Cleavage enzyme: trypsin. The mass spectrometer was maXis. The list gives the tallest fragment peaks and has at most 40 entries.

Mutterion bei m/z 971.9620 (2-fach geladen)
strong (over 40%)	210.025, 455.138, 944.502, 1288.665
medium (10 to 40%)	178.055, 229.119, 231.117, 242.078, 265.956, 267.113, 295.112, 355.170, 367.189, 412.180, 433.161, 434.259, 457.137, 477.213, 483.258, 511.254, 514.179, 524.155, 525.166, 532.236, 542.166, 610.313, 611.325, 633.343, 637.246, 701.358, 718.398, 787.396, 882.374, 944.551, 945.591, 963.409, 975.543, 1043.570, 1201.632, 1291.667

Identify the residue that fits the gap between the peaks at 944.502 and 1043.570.
That is a gap of 99.068, so it matches valine (V) (residue mass 99.068).

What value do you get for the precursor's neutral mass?
Applying (m/z − 1.00728) × 2 yields 1941.909 Da.

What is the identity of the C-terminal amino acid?
Lysine (K)

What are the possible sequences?
M[Oxidation]FC[Carbamidomethyl]SISGTVPEQGVVSTK (99%)

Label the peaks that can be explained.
[(267.113, "a2"), (295.112, "b2"), (412.180, "int. PEQG"), (434.259, "y4"), (455.138, "b3"), (514.179, "a4"), (524.155, "b4-H2O"), (542.166, "b4"), (610.313, "int. PEQGVV"), (637.246, "b5-H2O"), (718.398, "y7"), (944.502, "y9"), (1043.570, "y10"), (1201.632, "y12"), (1288.665, "y13")]

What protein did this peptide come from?
Pre-mRNA-processing factor 19 (CHLRE_02g073650v5, A8I9S6), residues 1 to 18.

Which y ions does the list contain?
y4, y7, y9, y10, y12 and y13.